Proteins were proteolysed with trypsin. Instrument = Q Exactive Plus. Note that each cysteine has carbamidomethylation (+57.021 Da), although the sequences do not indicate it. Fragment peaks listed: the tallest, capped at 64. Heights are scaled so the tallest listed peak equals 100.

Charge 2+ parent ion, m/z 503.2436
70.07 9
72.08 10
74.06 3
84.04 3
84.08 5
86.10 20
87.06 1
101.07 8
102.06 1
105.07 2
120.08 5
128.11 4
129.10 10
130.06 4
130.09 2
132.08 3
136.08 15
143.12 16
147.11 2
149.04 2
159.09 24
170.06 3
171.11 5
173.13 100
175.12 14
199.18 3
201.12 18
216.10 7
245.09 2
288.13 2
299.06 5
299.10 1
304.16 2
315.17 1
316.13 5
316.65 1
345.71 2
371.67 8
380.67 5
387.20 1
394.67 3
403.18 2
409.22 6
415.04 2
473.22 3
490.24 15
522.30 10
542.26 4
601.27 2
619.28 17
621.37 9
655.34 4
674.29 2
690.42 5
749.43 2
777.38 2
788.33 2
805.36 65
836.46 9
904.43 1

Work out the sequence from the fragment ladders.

Precursor: m/z 503.2436; charge: 2+; neutral mass: 1004.473 Da.

y ions read from the C-terminal end; the starting point is water plus a proton (19.018):
y1 175.12: +156.10 = R
y2 304.16: +129.04 = E
y3 490.24: +186.08 = W
y4 619.28: +129.04 = E
y5 805.36: +186.08 = W
y6 904.43: +99.07 = V
What is left from the last y ion to MH+: 101.05 = T

b series | from N-terminus | start H+ (1.007):
b2 201.12: +200.11 = maybe L/I + S, or T + V; order not shown
b3 387.20: +186.08 = W

The peptide TVWEWER is the match, with a theoretical mass of 1004.472 Da.

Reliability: near certain, 99%
Ion assignments: imm. V at 72.08 | a1 at 74.06 | imm. E-H2O at 84.04 | imm. E at 102.06 | imm. W at 159.09 | a2 at 173.13 | y1 at 175.12 | b2 at 201.12 | y2 at 304.16 | b3 at 387.20 | y5-NH3++ at 394.67 | y5++ at 403.18 | y3-NH3 at 473.22 | y3 at 490.24 | y4-H2O at 601.27 | y4 at 619.28 | y5-NH3 at 788.33 | y5 at 805.36 | y6 at 904.43